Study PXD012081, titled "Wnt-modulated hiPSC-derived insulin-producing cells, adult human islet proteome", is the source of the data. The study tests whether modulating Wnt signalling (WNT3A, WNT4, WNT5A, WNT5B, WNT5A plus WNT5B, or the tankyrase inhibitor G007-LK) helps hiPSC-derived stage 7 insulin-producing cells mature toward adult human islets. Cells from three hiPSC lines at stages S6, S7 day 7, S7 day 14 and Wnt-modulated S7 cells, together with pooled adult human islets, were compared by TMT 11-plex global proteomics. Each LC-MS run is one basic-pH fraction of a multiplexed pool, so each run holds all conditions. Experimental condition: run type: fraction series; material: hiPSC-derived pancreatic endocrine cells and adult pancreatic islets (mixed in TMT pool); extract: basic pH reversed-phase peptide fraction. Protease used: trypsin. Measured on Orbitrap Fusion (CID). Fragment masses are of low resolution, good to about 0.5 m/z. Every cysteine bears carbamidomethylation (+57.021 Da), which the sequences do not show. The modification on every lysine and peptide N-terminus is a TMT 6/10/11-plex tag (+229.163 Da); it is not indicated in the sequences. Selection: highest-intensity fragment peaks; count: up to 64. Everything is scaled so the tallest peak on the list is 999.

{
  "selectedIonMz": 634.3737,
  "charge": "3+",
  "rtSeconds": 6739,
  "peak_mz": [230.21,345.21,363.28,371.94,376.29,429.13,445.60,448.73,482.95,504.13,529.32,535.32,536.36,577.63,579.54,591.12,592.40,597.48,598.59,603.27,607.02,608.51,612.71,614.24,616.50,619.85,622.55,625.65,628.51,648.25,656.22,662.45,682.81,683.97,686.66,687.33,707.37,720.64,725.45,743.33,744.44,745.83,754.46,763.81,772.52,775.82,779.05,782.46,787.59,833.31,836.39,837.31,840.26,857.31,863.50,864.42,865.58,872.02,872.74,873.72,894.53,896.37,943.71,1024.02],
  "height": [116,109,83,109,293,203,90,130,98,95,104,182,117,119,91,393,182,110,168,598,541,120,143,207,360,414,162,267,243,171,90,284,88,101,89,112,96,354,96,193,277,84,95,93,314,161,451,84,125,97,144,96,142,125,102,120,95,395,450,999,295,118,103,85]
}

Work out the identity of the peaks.
779.05: y12²⁺, 619.85: b10-H2O²⁺, 616.50: b4, 376.29: y1, 744.44: b5, 371.94: y4²⁺, 345.21: b1, 529.32: b3, 763.81: b12²⁺, 579.54: y8²⁺

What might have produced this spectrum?
DALSQLMNGPIRK
How sure: 99%